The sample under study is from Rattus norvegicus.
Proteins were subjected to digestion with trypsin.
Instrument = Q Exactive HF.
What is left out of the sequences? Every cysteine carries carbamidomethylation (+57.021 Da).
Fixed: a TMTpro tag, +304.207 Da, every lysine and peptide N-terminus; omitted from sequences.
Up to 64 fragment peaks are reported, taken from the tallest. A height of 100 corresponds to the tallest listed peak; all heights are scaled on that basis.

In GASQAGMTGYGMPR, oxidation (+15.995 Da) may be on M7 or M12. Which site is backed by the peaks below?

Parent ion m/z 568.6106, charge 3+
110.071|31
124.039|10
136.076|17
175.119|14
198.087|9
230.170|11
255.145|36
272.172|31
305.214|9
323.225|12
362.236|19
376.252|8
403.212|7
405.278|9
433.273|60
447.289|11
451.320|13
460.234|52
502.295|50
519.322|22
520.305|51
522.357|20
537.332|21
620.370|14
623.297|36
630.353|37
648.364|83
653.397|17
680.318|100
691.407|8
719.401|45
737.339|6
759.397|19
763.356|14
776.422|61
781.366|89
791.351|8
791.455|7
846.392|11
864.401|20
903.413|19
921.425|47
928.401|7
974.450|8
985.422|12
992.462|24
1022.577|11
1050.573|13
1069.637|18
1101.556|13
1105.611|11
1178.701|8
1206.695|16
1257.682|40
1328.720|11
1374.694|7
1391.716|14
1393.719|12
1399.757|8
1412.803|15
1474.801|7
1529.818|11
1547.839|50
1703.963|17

Modification at M7 explains y4 at 460.234, y6 at 680.318 and y7 at 781.366; modification at M12 does not. The modification is assigned to M7: GASQAGM[+15.9949]TGYGMPR.

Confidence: 99%
Assigned peaks: 175.119 = y1, 272.172 = y2, 403.212 = y3, 460.234 = y4, 623.297 = y5, 680.318 = y6, 781.366 = y7, 928.401 = y8, 985.422 = y9, 362.236 = b1, 433.273 = b2, 520.305 = b3, 648.364 = b4, 719.401 = b5, 776.422 = b6, 255.145 = y2-NH3, 763.356 = y7-H2O, 864.401 = y8-CH4SO, 921.425 = y9-CH4SO, 992.462 = y10-CH4SO, 502.295 = b3-H2O, 630.353 = b4-H2O, 759.397 = b6-NH3, 405.278 = a2, 620.370 = a4, 691.407 = a5, 136.076 = imm Y, 305.214 = whole tag